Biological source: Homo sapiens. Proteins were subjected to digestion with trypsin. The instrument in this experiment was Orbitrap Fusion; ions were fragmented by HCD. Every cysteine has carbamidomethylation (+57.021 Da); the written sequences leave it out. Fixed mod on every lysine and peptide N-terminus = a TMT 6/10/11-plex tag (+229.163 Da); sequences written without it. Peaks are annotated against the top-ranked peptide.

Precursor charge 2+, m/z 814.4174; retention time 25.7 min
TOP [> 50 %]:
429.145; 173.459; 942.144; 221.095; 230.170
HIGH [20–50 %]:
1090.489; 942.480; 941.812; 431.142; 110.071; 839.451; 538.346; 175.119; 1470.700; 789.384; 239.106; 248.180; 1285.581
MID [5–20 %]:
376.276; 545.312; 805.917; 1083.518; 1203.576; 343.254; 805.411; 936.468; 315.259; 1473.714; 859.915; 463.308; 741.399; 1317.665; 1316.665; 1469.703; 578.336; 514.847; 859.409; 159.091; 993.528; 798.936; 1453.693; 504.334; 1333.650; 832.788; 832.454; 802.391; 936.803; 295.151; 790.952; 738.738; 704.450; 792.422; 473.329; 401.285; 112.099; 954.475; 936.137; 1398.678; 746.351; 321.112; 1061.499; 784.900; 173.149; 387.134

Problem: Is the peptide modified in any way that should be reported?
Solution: No.

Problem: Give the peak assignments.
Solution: 110.071 [imm(H)], 159.091 [imm(W)], 175.119 [y1], 230.170 [tag ion], 295.151 [y2-NH3], 315.259 [a1], 343.254 [b1], 538.346 [y4], 545.312 [b3], 789.384 [b5], 805.411 [precursor-H2O++], 805.917 [precursor-H2O++ isotope], 839.451 [y6], 936.468 [y7-H2O], 954.475 [y7], 1083.518 [y8], 1090.489 [b7], 1203.576 [b8], 1285.581 [y10], 1316.665 [b9], 1317.665 [b9 isotope]

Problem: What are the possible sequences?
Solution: ISDEDWDIIHR
Estimated confidence: 0.99
Competing matches: none